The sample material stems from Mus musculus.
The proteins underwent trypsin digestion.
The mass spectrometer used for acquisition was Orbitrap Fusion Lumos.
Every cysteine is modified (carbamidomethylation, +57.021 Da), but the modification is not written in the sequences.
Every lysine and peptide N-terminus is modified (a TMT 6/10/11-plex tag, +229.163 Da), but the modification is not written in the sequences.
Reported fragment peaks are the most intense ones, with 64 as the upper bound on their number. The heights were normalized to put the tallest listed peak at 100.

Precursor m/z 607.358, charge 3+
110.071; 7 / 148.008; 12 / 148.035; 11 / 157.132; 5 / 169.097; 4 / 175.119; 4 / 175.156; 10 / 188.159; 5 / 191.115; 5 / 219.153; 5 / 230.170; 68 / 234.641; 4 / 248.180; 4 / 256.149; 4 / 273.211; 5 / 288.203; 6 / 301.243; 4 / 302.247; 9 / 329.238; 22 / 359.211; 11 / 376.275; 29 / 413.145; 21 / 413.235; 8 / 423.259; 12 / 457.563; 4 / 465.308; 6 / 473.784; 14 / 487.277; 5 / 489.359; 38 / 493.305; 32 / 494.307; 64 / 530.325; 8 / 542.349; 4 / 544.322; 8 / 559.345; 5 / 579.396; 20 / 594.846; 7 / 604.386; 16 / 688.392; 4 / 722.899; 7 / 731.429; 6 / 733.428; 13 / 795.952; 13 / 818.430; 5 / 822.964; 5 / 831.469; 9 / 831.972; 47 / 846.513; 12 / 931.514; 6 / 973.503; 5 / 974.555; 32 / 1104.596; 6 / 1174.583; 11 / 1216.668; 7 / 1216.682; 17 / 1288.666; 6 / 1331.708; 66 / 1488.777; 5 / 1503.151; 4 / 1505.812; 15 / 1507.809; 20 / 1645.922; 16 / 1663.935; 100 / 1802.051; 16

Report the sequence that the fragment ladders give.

The precursor's neutral mass is 1819.052 Da, given m/z 607.358 and charge 3+.

Start at 19.018 (water plus a proton) and follow the y series from the C-terminus:
y1 376.275: +357.257 = K(+229.16)
y2 489.359: +113.084 = L/I
y3 604.386: +115.027 = D
y4 733.428: +129.042 = E
y5 846.513: +113.085 = L/I
y7 1104.596: +258.083 = a mass that would fit E + E
Whole peptide (MH+) minus the last y ion: 715.46 = a gap that fits E + K(+229.16), after taking off the terminal +229.16 (order open)

Reading the b ions from the N-terminus, with a proton (1.007) as the start:
b1 359.211: +358.204 = E with the terminal +229.16
b 974.555: +615.344 = a gap (residues unknown)
b 1216.682: +242.127 = a gap that fits E + L/I (order open)
b 1331.708: +115.026 = D
Spacing between the final b ion and MH+ minus water: 470.34 = a gap that fits K(+229.16) + L/I (order open)

The complement of y 1104.596 lies 357.26 from b 359.211: K(+229.16)

Together the steps give EK[258.083 Da]LEDLK, with each open stretch written as its mass. Any L could be I.

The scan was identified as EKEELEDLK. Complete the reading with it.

258.083 Da is EE, whose residues add up to 258.085.
Peptide mass: 1819.055 Da (calculated).

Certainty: 99%
Explained peaks: 230.170 = whole tag; 1331.708 = b7; 489.359 = y2; 974.555 = b4; 376.275 = y1; 1216.682 = b6; 604.386 = y3; 733.428 = y4; 423.259 = b3^2+; 846.513 = y5; 359.211 = b1; 544.322 = b5^2+; 722.899 = b8^2+; 1104.596 = y7; 731.429 = y8^2+